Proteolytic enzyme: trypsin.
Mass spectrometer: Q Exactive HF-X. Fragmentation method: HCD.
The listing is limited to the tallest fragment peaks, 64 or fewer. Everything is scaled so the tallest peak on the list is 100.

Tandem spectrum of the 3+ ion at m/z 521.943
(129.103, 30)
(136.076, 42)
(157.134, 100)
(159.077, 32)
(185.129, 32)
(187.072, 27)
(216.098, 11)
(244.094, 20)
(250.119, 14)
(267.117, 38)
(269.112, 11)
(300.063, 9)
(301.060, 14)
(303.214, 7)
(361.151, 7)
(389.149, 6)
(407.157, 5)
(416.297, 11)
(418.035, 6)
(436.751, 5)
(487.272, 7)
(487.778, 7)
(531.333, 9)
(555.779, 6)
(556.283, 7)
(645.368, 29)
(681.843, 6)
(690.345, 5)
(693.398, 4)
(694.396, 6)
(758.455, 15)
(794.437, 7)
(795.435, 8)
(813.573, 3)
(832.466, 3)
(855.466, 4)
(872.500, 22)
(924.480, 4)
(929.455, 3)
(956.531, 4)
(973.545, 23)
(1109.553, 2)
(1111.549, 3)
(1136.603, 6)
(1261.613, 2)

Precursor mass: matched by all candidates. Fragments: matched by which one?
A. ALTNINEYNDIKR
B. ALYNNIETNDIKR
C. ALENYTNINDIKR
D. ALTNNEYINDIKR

Chosen: C (ALENYTNINDIKR).

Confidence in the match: confident, 99%
Ion assignments: 157.134 -> a2, 136.076 -> immonium Y, 185.129 -> b2, 645.368 -> y5, 973.545 -> y8, 872.500 -> y7, 244.094 -> int(EN), 758.455 -> y6, 416.297 -> y3, 216.098 -> int(TN), 531.333 -> y4, 487.778 -> y8^2+ M+1, 487.272 -> y8^2+, 303.214 -> y2, 681.843 -> y11-NH3^2+, 1136.603 -> y9, 436.751 -> y7^2+, 690.345 -> y11^2+, 407.157 -> int(ENY), 855.466 -> y7-NH3, 956.531 -> y8-NH3, 1261.613 -> b11